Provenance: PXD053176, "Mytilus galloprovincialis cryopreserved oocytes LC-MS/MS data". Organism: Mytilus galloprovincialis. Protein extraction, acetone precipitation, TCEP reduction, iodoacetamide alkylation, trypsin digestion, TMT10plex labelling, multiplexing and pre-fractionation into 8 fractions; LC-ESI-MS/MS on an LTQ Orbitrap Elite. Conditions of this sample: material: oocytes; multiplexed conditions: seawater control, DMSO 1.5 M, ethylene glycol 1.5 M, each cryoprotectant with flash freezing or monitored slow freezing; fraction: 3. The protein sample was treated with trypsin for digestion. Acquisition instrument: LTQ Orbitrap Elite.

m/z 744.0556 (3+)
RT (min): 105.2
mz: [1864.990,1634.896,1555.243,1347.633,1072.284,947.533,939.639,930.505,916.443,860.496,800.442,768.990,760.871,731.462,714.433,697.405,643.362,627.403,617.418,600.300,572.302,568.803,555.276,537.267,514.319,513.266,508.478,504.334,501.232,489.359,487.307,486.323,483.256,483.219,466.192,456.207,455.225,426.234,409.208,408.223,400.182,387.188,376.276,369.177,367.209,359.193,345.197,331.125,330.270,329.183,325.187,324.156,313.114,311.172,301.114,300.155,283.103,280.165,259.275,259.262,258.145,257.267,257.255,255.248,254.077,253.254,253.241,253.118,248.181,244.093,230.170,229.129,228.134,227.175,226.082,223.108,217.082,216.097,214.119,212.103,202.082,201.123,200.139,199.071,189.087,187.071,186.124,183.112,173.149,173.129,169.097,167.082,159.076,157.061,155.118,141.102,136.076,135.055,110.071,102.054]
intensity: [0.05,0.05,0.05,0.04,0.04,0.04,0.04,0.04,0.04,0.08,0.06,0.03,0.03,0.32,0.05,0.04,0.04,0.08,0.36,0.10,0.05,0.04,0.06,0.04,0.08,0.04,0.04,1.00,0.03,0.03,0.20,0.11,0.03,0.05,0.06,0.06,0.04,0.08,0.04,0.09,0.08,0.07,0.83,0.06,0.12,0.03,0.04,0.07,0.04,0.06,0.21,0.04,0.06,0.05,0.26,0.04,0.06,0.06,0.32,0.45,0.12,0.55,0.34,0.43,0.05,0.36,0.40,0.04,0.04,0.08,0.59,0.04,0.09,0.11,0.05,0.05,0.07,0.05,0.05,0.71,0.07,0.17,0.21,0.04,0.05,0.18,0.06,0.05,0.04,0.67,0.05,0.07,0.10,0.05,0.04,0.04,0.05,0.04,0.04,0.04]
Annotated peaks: 102.054 [imm E]; 173.129 [a_2]; 183.112 [b_2-H2O]; 201.123 [b_2]; 230.170 [intact tag]; 258.145 [b_3]; 283.103 [internal-GEN-H2O]; 300.155 [internal-LGE]; 301.114 [internal-GEN]; 311.172 [internal-NVP]; 313.114 [internal-NSE-H2O]; 325.187 [internal-PNL]; 329.183 [internal-NLT]; 331.125 [internal-NSE]; 359.193 [a_4]; 369.177 [b_4-H2O]; 376.276 [y_1]; 387.188 [b_4]; 400.182 [internal-GENV]; 426.234 [internal-PNLT]; 483.219 [b_5-H2O]; 483.256 [internal-PNLTG]; 486.323 [y_2-H2O]; 487.307 [y_2-NH3]; 501.232 [b_5]; 504.334 [y_2]; 572.302 [a_6]; 600.300 [b_6]; 617.418 [y_3]; 714.433 [y_4-NH3]; 731.462 [y_4]; 860.496 [y_5]; 930.505 [y_6-NH3]; 947.533 [y_6]
Leading candidate: SLGENVPNLTGSNSENIQK[TMT6plex] (99%)
Modified residues: a TMT 6/10/11-plex tag on K19
Chemical formula: C90[13C]4H157N26[15N]O35
Calculated mass: 2229.1440 Da
Cleavages seen: 11 of 18
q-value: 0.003
Protein match: Filamin (MGAL_10B000650, A0A8B6DL76)
Organism: Mytilus galloprovincialis
Neutral mass: 2229.145 Da
Order taken from the database: S1-L2, P7-N13